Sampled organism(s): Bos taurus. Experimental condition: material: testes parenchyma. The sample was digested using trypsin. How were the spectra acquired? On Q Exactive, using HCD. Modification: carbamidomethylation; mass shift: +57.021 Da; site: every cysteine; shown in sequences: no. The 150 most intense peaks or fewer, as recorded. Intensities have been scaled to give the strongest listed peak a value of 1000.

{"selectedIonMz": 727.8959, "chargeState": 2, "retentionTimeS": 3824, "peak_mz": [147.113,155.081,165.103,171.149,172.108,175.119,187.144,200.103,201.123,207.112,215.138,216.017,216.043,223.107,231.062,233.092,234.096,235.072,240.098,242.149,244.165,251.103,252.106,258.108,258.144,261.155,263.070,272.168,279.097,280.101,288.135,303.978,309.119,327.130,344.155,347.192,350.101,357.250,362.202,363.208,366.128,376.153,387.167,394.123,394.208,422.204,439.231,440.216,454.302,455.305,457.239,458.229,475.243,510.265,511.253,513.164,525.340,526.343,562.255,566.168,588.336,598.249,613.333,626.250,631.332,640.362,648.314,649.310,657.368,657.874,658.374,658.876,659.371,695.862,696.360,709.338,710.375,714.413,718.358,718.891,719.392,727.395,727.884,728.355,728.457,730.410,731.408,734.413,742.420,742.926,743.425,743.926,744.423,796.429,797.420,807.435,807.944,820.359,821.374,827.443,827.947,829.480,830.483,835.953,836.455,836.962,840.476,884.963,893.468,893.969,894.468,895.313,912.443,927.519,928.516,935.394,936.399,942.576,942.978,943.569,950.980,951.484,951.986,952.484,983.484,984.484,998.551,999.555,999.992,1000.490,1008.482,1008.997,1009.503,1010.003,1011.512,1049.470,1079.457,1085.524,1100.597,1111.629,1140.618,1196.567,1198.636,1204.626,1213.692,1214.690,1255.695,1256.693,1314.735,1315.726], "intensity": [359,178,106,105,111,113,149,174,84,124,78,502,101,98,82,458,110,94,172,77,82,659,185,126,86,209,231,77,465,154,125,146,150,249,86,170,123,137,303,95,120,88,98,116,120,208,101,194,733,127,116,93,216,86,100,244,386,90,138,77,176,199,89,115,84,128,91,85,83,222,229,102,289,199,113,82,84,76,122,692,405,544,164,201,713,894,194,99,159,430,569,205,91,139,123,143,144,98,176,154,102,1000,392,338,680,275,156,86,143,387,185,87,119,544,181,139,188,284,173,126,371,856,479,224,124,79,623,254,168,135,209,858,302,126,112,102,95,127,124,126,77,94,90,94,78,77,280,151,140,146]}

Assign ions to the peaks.
| m/z | ion |
|---|---|
| 147.113 | y1 +K |
| 357.250 | y3 +PL |
| 454.302 | y4 +P |
| 525.340 | y5 +A |
| 640.362 | y6 +D |
| 840.476 | y8 +LS |
| 927.519 | y9 +S |
| 998.551 | y10 +A |
| 1111.629 | y11 +L |
| 1255.695 | y13 +GS |
| 200.103 | b2 +QA |
| 344.155 | b4 +GS |
| 457.239 | b5 +L |
| 240.098 | b3-NH3 |
| 327.130 | b4-NH3 |
| 439.231 | b5-H2O |
| 440.216 | b5-NH3 |
| 510.265 | b6-H2O |
| 511.253 | b6-NH3 |
| 710.375 | b8-H2O |
| 797.420 | b9-H2O |
| 912.443 | b10-H2O |
| 983.484 | b11-H2O |
| 172.108 | a2 |
| 718.891 | p-H2O++ |
| 258.144 | int. GSL |
| 455.305 | y4 13C |
| 526.343 | y5 13C |
| 719.392 | p-H2O++ 13C |
| 928.516 | y9 13C |
| 984.484 | b11-H2O 13C |
| 999.555 | y10 13C |
| 1256.693 | y13 13C |

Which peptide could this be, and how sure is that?
1. QAGSLASLSDAPPLK, probability 99%
Likely also present: YSDM[+15.9949]IVAAIQAEK (2+, m/z 727.86): b2 251.103, y3 347.192, b3 366.128, b4 513.164, y5 588.336, b5 626.250, y6 659.371, y7 730.410, y8 829.480, y11 1204.626